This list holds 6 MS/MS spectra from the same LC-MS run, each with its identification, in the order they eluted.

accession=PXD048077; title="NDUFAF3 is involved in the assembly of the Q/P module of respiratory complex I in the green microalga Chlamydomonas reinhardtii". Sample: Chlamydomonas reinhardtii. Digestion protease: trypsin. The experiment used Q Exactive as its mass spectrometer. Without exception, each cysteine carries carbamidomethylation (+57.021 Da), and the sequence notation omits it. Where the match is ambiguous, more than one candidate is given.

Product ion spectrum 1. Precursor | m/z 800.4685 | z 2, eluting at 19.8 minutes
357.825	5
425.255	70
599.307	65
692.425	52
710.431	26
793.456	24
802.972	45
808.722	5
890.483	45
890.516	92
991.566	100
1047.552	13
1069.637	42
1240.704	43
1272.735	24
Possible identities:
#1 AGAKPALTPPPPAAAAAK, 90%
Calculated monoisotopic mass: 1598.9144 Da
Backbone bonds with an ion: 6 of 17
Fragment assignments: y(11) 991.566 | y(10) 890.516 | b(5) 425.255 | b(8)-H2O 692.425 | b(14) 1240.704 | b(8) 710.431 | y(14) 1272.735 | y(9) 793.456

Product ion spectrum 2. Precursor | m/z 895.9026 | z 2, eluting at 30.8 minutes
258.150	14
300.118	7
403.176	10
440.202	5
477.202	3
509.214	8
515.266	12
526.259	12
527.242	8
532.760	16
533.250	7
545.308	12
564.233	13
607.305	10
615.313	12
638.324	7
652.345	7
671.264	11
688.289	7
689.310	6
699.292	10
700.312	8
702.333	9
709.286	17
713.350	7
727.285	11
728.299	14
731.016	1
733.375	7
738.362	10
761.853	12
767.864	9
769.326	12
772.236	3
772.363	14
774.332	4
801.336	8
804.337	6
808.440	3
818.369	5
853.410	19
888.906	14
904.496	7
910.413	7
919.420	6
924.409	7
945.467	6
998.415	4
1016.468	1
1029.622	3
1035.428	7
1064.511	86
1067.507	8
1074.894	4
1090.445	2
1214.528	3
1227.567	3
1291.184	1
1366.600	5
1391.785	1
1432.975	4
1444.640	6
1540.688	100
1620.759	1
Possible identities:
#1 YSPDTYPNPMVDTYK, 90%
Calculated monoisotopic mass: 1789.7869 Da
Backbone bonds with an ion: 6 of 14
Fragment assignments: y(13) 1540.688 | y(9) 1064.511 | y(7) 853.410 | b(6)-H2O 709.286 | y(9) 2+ 532.760 | b(5) 564.233 | y(13)-H2O 2+ 761.853 | y(4) 526.259 | b(6) 727.285 | y(5)-H2O 607.305 | a(6) 699.292 | y(6)-H2O 738.362 | b(9) 1035.428 | int. SPD 300.118 | int. PDTYPN 688.289 | y(10) 1227.567

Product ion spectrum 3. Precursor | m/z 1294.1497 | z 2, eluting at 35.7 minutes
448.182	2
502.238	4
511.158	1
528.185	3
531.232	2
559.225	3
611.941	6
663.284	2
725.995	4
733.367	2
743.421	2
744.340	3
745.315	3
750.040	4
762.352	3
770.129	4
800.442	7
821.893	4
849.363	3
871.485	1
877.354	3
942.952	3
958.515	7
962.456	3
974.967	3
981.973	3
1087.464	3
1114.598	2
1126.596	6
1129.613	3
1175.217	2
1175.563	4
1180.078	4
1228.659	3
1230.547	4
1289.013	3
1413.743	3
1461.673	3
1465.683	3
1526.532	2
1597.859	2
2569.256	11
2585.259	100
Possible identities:
#1 CSTVTNVDINAANTPASAGPLGLESK, 90%
Calculated monoisotopic mass: 2586.2595 Da
Backbone bonds with an ion: 9 of 25
Fragment assignments: y(8) 800.442 | y(10) 958.515 | y(12) 1126.596 | b(14) 1461.673 | b(7)-NH3 745.315 | b(10)-NH3 1087.464 | b(8) 877.354 | b(7)-H2O 744.340 | b(7) 762.352 | y(7) 743.421 | b(4) 448.182 | b(6) 663.284 | b(5)-H2O 531.232 | y(9) 871.485

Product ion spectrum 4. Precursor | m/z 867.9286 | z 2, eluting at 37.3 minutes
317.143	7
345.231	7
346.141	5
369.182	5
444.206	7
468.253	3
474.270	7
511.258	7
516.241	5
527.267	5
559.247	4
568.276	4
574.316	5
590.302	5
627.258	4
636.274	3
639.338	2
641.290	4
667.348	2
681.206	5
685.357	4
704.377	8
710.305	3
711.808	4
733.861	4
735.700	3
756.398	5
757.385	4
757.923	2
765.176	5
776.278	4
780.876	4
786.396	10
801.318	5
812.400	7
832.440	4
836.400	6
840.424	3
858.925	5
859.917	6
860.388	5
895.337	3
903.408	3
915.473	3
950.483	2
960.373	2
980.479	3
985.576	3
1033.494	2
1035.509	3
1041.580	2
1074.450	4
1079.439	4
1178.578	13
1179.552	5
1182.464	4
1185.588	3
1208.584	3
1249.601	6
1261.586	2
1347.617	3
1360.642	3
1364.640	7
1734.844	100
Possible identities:
#1 VGITDAQAM(ox)QMVEGLR, 99%
Calculated monoisotopic mass: 1733.8440 Da
Backbone bonds with an ion: 9 of 15
Fragment assignments: y(10) 1178.578 | y(6) 704.377 | y(3) 345.231 | y(4) 474.270 | y(12) 1364.640 | y(11) 1249.601 | precursor-H2O 2+ 858.925 | b(8) 756.398 | b(7) 685.357 | y(7) 832.440 | y(14)-H2O 2+ 780.876 | b(5)-H2O 468.253 | y(8)-CH4SO 915.473 | b(9) 903.408 | y(12)-NH3 1347.617 | y(9)-NH3 1033.494 | b(7)-H2O 667.348 | b(12) 1261.586

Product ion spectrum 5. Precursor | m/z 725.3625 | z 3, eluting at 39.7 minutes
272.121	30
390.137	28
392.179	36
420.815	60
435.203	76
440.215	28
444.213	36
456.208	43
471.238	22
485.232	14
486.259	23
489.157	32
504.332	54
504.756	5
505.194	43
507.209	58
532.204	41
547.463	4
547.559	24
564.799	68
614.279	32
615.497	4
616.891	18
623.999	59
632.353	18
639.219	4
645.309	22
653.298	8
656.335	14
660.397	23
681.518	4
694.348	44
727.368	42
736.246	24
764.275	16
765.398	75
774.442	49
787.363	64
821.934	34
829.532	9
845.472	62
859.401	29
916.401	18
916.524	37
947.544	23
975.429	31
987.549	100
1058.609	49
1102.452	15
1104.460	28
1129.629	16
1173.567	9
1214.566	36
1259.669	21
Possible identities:
#1 AAEEMLAAEEAAAAAAAEEKVK, 99%
Calculated monoisotopic mass: 2173.0573 Da
Backbone bonds with an ion: 11 of 21
Fragment assignments: y(10) 987.549 | y(16) 2+ 765.398 | b(8) 787.363 | y(8) 845.472 | y(7) 774.442 | y(14) 2+ 694.348 | b(5) 532.204 | y(9) 916.524 | y(17) 2+ 821.934 | b(3) 272.121 | y(5) 632.353 | b(9) 916.401 | y(12) 1129.629

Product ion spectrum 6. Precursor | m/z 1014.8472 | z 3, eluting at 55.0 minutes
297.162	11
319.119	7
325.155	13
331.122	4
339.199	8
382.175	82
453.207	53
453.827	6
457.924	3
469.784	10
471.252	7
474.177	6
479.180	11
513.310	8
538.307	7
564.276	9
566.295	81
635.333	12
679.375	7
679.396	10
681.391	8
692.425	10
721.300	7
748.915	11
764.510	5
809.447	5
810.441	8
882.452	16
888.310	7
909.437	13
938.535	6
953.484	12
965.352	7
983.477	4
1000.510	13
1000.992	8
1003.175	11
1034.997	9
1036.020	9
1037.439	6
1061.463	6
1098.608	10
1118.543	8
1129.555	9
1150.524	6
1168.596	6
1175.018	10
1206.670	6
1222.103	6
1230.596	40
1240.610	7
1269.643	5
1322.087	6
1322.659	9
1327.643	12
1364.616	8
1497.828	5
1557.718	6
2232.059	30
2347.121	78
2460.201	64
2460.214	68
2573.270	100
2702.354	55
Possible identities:
#1 ANGVGAILDYAEEEDLLTACKQPAPPATK, 90%
Calculated monoisotopic mass: 3041.5016 Da
Backbone bonds with an ion: 11 of 28
Fragment assignments: y(23) 2573.270 | b(5)-NH3 382.175 | b(7)-NH3 566.295 | y(21) 2347.121 | y(22) 2460.201 | b(6)-NH3 453.207 | y(22) 2+ 1230.596 | y(20) 2232.059 | b(4)-NH3 325.155 | y(12) 2+ 635.333 | y(24) 2+ 1322.659 | y(19) 2+ 1034.997 | y(7) 681.391 | y(5) 513.310 | b(8)-NH3 679.375 | y(11) 1168.596 | y(22)-NH3 2+ 1222.103 | y(12) 1269.643 | y(8) 809.447